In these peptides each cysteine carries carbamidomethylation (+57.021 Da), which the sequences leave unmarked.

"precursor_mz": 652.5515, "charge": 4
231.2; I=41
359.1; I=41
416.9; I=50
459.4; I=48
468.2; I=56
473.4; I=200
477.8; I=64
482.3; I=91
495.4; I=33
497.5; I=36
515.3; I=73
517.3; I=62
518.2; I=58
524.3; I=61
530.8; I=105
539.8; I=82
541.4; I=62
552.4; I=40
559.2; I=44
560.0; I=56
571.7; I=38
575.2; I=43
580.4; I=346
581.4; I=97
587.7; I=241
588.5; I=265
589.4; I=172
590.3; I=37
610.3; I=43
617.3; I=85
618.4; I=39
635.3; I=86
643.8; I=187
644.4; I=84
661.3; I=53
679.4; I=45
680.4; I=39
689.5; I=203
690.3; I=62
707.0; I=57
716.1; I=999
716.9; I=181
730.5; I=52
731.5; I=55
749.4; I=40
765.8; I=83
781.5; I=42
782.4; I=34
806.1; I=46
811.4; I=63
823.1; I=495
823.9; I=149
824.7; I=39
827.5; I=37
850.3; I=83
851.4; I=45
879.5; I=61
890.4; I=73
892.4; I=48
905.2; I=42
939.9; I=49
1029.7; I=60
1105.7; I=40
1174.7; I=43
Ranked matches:
  TEKDSMGTIDVPADHYWGAQTER [very high, 99%]
Mods: none | Chemical formula: C111H167N31O40S | Theoretical neutral mass: 2606.1707 Da | Bonds covered: 9 of 22 | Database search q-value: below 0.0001 | Protein match: Fumarate hydratase class II (fumC, U1FE75)
Fragment matches: y12^2+ at 716.1 | y14^2+ at 823.1 | b11-H2O^2+ at 580.4 | b16^3+ at 587.7 | b9-H2O^2+ at 473.4 | b9^2+ at 482.3 | y6-NH3 at 644.4 | b8 at 850.3 | y13^2+ at 765.8 | b10^2+ at 539.8 | y4-H2O at 515.3 | y15^2+ at 879.5 | y6 at 661.3 | b8 isotope at 851.4 | b2 at 231.2 | b3 at 359.1 | b7 at 749.4

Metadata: Organism(s): Cutibacterium granulosum DSM 20700. Digestion: trypsin. The instrument was Orbitrap Fusion Lumos, and the fragmentation method was CID. Fragments were measured at unit resolution, so match them within 0.5 m/z.